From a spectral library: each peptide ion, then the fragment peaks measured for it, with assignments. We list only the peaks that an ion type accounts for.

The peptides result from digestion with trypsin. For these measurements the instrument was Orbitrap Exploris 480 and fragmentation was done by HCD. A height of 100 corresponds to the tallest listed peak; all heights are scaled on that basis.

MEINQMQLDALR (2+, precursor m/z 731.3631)
    [175.119] 100 (y1)
    [233.096] 46 (a2)
    [261.091] 91 (b2)
    [359.240] 30 (y3)
    [587.350] 25 (y5)
    [715.411] 41 (y6)
    [846.450] 65 (y7)
    [974.510] 26 (y8)
    [1088.552] 72 (y9)
    [1201.635] 28 (y10)
Certainty: 99%